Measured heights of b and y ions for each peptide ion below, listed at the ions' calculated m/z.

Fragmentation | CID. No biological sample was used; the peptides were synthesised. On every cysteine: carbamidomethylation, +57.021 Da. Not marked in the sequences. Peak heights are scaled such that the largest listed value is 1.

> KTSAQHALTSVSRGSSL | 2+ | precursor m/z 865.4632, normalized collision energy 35
[306.166, 0.01] y(3)
[317.182, 0.01] b(3)
[363.187, 0.01] y(4)
[388.219, 0.01] b(4)
[419.233, 0.01] b(8) 2+
[503.780, 0.02] y(10) 2+
[513.272, 0.01] b(10) 2+
[516.278, 0.04] b(5)
[519.289, 0.03] y(5)
[539.299, 0.02] y(11) 2+
[606.321, 0.16] y(6)
[606.323, 0.16] b(12) 2+
[607.828, 0.06] y(12) 2+
[653.337, 0.13] b(6)
[671.857, 0.03] y(13) 2+
[684.373, 0.07] b(13) 2+
[705.389, 0.09] y(7)
[707.376, 0.06] y(14) 2+
[712.884, 0.04] b(14) 2+
[724.374, 0.11] b(7)
[750.892, 0.16] y(15) 2+
[756.400, 0.15] b(15) 2+
[792.421, 0.29] y(8)
[799.916, 1.00] b(16) 2+
[801.416, 0.55] y(16) 2+
[837.458, 0.15] b(8)
[893.469, 0.31] y(9)
[938.505, 0.03] b(9)
[1006.553, 0.37] y(10)
[1025.537, 0.03] b(10)
[1077.590, 0.35] y(11)
[1124.606, 0.09] b(11)
[1211.638, 0.01] b(12)
[1214.649, 0.27] y(12)
[1342.707, 0.05] y(13)
[1413.745, 0.01] y(14)
[1424.760, 0.01] b(14)
[1500.776, 0.04] y(15)
[1601.824, 0.01] y(16)

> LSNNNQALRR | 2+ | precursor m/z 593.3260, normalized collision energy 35
[175.119, 0.30] y(1)
[201.123, 0.04] b(2)
[315.166, 0.08] b(3)
[322.204, 0.03] y(5) 2+
[331.220, 0.04] y(2)
[379.225, 0.12] y(6) 2+
[429.209, 0.06] b(4)
[436.246, 0.23] y(7) 2+
[444.304, 0.07] y(3)
[493.268, 0.51] y(8) 2+
[506.270, 0.09] b(9) 2+
[515.341, 0.35] y(4)
[536.784, 0.57] y(9) 2+
[543.252, 0.32] b(5)
[643.400, 0.08] y(5)
[671.311, 0.06] b(6)
[742.348, 0.07] b(7)
[757.443, 0.07] y(6)
[855.432, 0.17] b(8)
[871.486, 0.03] y(7)
[985.529, 0.03] y(8)
[1011.533, 1.00] b(9)
[1072.561, 0.01] y(9)

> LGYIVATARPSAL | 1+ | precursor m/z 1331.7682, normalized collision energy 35
[387.224, 0.01] y(4)
[447.260, 0.01] b(4)
[543.325, 0.02] y(5)
[546.329, 0.02] b(5)
[614.362, 0.04] y(6)
[617.366, 0.03] b(6)
[715.410, 0.02] y(7)
[718.413, 0.02] b(7)
[786.447, 0.03] y(8)
[789.451, 0.03] b(8)
[885.515, 0.03] y(9)
[945.552, 0.45] b(9)
[998.599, 0.03] y(10)
[1042.604, 0.01] b(10)
[1129.636, 0.05] b(11)
[1161.663, 0.04] y(11)
[1200.674, 0.19] b(12)
[1218.684, 1.00] y(12)

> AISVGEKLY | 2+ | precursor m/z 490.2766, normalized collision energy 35
[182.081, 0.18] y(1)
[185.128, 0.26] b(2)
[272.160, 0.10] b(3)
[295.165, 0.07] y(2)
[305.166, 0.01] y(5) 2+
[343.198, 0.04] b(7) 2+
[371.229, 0.08] b(4)
[398.216, 0.19] y(7) 2+
[399.740, 0.13] b(8) 2+
[423.260, 0.06] y(3)
[428.250, 0.04] b(5)
[454.758, 0.02] y(8) 2+
[552.303, 0.11] y(4)
[557.293, 0.03] b(6)
[609.324, 0.77] y(5)
[685.388, 0.10] b(7)
[708.393, 0.18] y(6)
[795.425, 1.00] y(7)
[798.472, 0.38] b(8)
[908.509, 0.01] y(8)

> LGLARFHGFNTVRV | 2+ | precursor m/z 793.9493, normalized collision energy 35
[274.187, 0.02] y(2)
[284.197, 0.03] b(3)
[355.234, 0.02] b(4)
[373.256, 0.02] y(3)
[398.235, 0.01] b(7) 2+
[426.746, 0.01] b(8) 2+
[465.251, 0.02] y(8) 2+
[474.303, 0.12] y(4)
[500.280, 0.02] b(9) 2+
[511.335, 0.17] b(5)
[557.301, 0.09] b(10) 2+
[588.346, 0.68] y(5)
[616.836, 0.07] y(10) 2+
[652.355, 0.06] y(11) 2+
[657.359, 0.05] b(12) 2+
[658.404, 0.70] b(6)
[708.897, 0.06] y(12) 2+
[735.410, 1.00] b(13) 2+
[735.415, 1.00] y(6)
[737.407, 0.08] y(13) 2+
[795.462, 0.04] b(7)
[852.484, 0.05] b(8)
[929.495, 0.24] y(8)
[999.552, 0.10] b(9)
[1076.564, 0.32] y(9)
[1113.595, 0.08] b(10)
[1214.643, 0.01] b(11)
[1232.665, 0.01] y(10)
[1313.711, 0.06] b(12)

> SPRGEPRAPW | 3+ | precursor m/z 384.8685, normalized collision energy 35
[171.100, 0.01] b(3) 2+
[185.092, 0.02] b(2)
[199.611, 0.01] b(4) 2+
[205.097, 0.07] y(1)
[264.132, 0.48] b(5) 2+
[302.150, 0.17] y(2)
[312.659, 0.04] b(6) 2+
[313.674, 0.59] y(5) 2+
[341.193, 0.01] b(3)
[373.187, 0.28] y(3)
[378.195, 0.08] y(6) 2+
[390.709, 0.10] b(7) 2+
[398.215, 0.01] b(4)
[426.228, 1.00] b(8) 2+
[474.754, 0.41] b(9) 2+
[484.757, 0.07] y(8) 2+
[527.257, 0.37] b(5)
[529.288, 0.03] y(4)
[533.283, 0.11] y(9) 2+
[624.310, 0.01] b(6)
[626.341, 0.26] y(5)
[755.383, 0.01] y(6)

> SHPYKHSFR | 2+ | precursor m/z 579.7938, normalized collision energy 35
[175.119, 0.05] y(1)
[225.098, 0.34] b(2)
[243.111, 0.06] b(4) 2+
[322.151, 0.03] b(3)
[322.187, 0.03] y(2)
[375.688, 0.01] b(6) 2+
[409.219, 0.05] y(3)
[419.204, 0.01] b(7) 2+
[419.222, 0.01] y(6) 2+
[467.748, 0.34] y(7) 2+
[485.214, 0.03] b(4)
[492.738, 0.03] b(8) 2+
[536.278, 0.04] y(8) 2+
[546.278, 0.15] y(4)
[613.309, 0.06] b(5)
[674.373, 0.04] y(5)
[837.400, 0.03] b(7)
[837.437, 0.03] y(6)
[934.489, 1.00] y(7)
[984.469, 0.05] b(8)

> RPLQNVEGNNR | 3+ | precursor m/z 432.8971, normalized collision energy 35
[145.085, 0.01] y(2) 2+
[175.119, 0.01] y(1)
[184.126, 0.01] b(3) 2+
[230.617, 0.01] y(4) 2+
[248.156, 0.02] b(4) 2+
[254.161, 0.06] b(2)
[289.162, 0.01] y(2)
[295.138, 0.05] y(5) 2+
[305.177, 0.06] b(5) 2+
[344.672, 0.04] y(6) 2+
[354.711, 1.00] b(6) 2+
[367.245, 0.01] b(3)
[401.694, 0.03] y(7) 2+
[403.205, 0.03] y(3)
[419.233, 0.48] b(7) 2+
[447.743, 0.02] b(8) 2+
[460.226, 0.30] y(4)
[465.723, 0.01] y(8) 2+
[495.304, 0.05] b(4)
[522.265, 0.06] y(9) 2+
[570.791, 0.01] y(10) 2+
[589.269, 0.67] y(5)
[609.347, 0.12] b(5)
[688.337, 0.02] y(6)
[708.415, 0.05] b(6)
[802.380, 0.01] y(7)
[837.458, 0.01] b(7)

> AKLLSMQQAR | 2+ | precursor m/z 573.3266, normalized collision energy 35
[175.119, 0.02] y(1)
[200.139, 0.16] b(2)
[246.156, 0.03] y(2)
[257.173, 0.01] b(5) 2+
[313.223, 0.18] b(3)
[317.160, 0.01] y(5) 2+
[322.694, 0.01] b(6) 2+
[360.677, 0.01] y(6) 2+
[374.215, 0.08] y(3)
[417.219, 0.01] y(7) 2+
[426.307, 0.22] b(4)
[450.752, 0.01] b(8) 2+
[473.761, 0.02] y(8) 2+
[502.273, 0.18] y(4)
[513.340, 0.07] b(5)
[537.808, 0.13] y(9) 2+
[633.314, 0.24] y(5)
[644.380, 0.08] b(6)
[720.346, 1.00] y(6)
[772.439, 0.05] b(7)
[833.430, 0.78] y(7)
[900.497, 0.04] b(8)
[946.514, 0.89] y(8)
[971.534, 0.06] b(9)
[1074.609, 0.01] y(9)